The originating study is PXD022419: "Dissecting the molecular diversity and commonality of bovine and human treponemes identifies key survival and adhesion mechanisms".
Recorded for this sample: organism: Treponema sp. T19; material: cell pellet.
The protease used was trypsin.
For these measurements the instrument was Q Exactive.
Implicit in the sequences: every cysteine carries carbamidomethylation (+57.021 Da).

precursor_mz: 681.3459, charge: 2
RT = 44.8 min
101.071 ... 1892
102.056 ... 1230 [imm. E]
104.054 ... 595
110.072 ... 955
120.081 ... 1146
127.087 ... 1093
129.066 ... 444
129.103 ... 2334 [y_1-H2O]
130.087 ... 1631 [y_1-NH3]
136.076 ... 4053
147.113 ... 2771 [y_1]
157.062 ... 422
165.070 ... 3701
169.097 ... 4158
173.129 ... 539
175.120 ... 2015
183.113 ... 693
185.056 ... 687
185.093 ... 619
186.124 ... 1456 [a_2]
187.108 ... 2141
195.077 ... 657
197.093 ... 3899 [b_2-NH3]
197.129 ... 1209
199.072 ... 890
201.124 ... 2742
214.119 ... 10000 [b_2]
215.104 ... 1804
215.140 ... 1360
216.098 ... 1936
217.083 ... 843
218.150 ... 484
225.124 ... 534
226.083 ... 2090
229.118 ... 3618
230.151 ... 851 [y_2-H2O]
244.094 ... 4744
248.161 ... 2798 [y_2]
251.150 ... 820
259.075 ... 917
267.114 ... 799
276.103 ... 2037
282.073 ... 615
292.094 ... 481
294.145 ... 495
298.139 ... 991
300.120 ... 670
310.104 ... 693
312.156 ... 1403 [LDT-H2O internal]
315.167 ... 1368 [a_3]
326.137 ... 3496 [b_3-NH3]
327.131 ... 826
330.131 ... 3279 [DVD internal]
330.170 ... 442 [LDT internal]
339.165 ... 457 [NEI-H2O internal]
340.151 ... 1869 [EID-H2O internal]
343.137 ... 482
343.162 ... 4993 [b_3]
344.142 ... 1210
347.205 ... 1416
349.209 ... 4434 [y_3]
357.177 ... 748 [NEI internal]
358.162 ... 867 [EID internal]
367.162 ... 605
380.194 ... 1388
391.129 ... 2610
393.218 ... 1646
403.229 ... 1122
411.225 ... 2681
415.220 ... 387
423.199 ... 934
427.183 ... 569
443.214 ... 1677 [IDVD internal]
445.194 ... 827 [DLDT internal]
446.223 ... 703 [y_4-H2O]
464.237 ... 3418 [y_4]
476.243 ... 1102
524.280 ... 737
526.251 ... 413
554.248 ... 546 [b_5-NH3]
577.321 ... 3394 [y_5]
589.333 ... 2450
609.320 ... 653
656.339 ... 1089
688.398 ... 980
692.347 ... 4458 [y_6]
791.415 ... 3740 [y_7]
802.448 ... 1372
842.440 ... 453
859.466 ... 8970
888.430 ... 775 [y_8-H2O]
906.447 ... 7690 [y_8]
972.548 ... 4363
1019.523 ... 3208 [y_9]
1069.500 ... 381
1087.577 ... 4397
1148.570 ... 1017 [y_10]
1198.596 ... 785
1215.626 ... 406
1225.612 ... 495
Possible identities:
- VNEIDVDLDTTK (very strong)
Modified residues: none
Bond coverage: 10 of 11
From protein: Aspartate carbamoyltransferase (pyrB, A0AA87TH95)
Protein positions: 270-281
Precursor neutral mass: 1360.677 Da
Order taken from the database: V1-N2
Looks chimeric with: M[Oxidation]QDIGNVLETAR (2+, m/z 681.84): 175.120 = y_1; 276.103 = b_2; 347.205 = y_3; 391.129 = b_3; 589.333 = y_5; 688.398 = y_6; 802.448 = y_7; 859.466 = y_8; 972.548 = y_9; 1087.577 = y_10